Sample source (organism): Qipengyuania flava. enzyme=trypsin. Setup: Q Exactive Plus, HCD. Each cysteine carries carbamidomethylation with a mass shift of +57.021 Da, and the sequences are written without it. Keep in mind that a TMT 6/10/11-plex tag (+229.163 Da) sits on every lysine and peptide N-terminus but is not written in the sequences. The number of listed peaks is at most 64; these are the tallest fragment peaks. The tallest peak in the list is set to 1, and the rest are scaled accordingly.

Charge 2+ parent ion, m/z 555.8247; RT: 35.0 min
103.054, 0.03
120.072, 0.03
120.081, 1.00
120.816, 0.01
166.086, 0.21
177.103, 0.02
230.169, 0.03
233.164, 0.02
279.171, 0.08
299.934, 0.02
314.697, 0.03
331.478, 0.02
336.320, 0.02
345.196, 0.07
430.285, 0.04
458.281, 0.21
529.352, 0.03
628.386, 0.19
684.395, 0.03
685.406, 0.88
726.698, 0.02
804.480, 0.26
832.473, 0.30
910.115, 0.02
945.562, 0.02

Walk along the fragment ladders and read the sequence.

The precursor is at m/z 555.8247, its charge is 2+, and its neutral mass is 1109.635 Da.

In the b series, reading runs from the N-terminus and begins at a proton (1.007):
b1 345.196: +344.189 = D with the terminal +229.16
b2 458.281: +113.085 = L/I
b4 628.386: +170.105 = perhaps A + V, or G + L/I (order unknown)
b5 685.406: +57.020 = G
b6 832.473: +147.067 = F
b7 945.562: +113.089 = L/I
MH+ less water exceeds the last b ion by 147.07, corresponding to F

Combined: DL(170.105 Da)GFLF. These steps give only the mass of each gap. I and L are not distinguished.

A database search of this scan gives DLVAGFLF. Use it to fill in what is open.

170.105 = VA (calculated 170.106)
The whole peptide comes to 1109.632 Da, against 1109.635 measured.

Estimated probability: 99%
Peaks accounted for: 120.081 = imm(F), 685.406 = b5, 832.473 = b6, 804.480 = a6, 458.281 = b2, 166.086 = y1, 628.386 = b4, 279.171 = y2, 345.196 = b1, 430.285 = a2, 529.352 = a3, 230.169 = intact tag, 945.562 = b7